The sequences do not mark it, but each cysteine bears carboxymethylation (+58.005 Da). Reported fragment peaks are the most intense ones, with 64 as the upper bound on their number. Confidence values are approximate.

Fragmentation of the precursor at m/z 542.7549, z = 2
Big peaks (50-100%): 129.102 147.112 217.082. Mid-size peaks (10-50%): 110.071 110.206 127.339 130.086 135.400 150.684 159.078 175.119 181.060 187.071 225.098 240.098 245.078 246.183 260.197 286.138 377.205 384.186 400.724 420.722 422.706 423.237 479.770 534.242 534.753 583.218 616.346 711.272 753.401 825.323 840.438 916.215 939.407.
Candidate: DESHNQNLK
How sure: 99%
Competing matches: -
Modified residues: none; Precursor mass error: +0.7 ppm; Bonds covered: 7 of 8; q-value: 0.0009; Taxon: Homo sapiens; Neutral mass: 1083.495 Da; Order not shown by the fragments: D1-E2
Matched peaks: 110.071: imm. H; 129.102: y1-H2O; 130.086: y1-NH3; 147.112: y1; 217.082: a2; 225.098: internal SH; 245.078: b2; 260.197: y2; 377.205: y6²⁺; 420.722: y7²⁺; 534.242: precursor-NH3²⁺; 583.218: b5; 616.346: y5; 711.272: b6; 753.401: y6; 825.323: b7; 840.438: y7

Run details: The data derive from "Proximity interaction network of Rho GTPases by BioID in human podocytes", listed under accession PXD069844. Derived from Homo sapiens. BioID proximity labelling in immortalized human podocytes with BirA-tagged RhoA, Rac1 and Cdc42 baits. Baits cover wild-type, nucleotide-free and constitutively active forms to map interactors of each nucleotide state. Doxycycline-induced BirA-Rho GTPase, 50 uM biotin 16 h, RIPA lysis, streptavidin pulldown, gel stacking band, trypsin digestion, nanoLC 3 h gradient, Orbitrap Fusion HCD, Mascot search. Sample details: material: immortalized podocytes, streptavidin pulldown. Protein digestion was performed with trypsin. Mass spectrometer: Orbitrap Fusion.